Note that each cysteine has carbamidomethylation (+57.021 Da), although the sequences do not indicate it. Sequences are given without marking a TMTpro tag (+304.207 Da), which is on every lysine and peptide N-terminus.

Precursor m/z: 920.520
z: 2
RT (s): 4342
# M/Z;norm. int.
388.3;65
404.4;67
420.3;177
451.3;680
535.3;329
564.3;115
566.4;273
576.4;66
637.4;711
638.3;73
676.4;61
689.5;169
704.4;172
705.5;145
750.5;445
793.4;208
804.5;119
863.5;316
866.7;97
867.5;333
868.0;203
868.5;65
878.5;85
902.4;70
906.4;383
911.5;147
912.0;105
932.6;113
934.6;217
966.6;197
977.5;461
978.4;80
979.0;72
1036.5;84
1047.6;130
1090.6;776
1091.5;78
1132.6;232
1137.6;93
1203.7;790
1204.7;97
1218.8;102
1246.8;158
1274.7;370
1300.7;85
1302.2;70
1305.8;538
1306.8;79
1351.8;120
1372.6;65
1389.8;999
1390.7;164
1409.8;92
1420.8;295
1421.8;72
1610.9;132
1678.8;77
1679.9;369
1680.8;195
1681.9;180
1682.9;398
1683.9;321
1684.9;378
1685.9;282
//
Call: DDSGNLALIADK
Match confidence: 99%
Alternative assignments: none
Monoisotopic mass: 1839.0235 Da
Neutral mass: 1839.025 Da
Stretches of unproven order: G4-N5
Assignments: b11 = 1389.8, b9 = 1203.7, b8 = 1090.6, y3 = 637.4, y1 = 451.3, y10 = 1305.8, b7 = 977.5, y4 = 750.5, b6 = 906.4, b10 = 1274.7, b2 = 535.3, y5 = 863.5, y11 = 1420.8, y2 = 566.4, y6 = 934.6, b5 = 793.4, b1 = 420.3, b11 iso1 = 1390.7, precursor-18^2 = 911.5, y7 = 1047.6, y9 = 1218.8, b9 iso1 = 1204.7, a6 = 878.5, b7 iso1 = 978.4, y10 iso1 = 1306.8, b8 iso1 = 1091.5, y3 iso1 = 638.3, y11 iso1 = 1421.8, b11-17 = 1372.6

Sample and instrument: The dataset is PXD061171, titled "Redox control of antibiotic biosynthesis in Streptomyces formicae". Biological source: Streptomyces formicae. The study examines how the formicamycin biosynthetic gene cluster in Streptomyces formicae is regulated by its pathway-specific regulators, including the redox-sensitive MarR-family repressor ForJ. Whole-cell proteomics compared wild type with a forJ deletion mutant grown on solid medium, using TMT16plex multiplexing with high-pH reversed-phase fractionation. Recorded for this sample: material: whole-cell biomass; medium: SFM agar; time: 5 days growth. Proteolytic enzyme: trypsin. How were the spectra acquired? On Orbitrap Eclipse, using CID. MS2 resolution: low (0.5 m/z tolerance).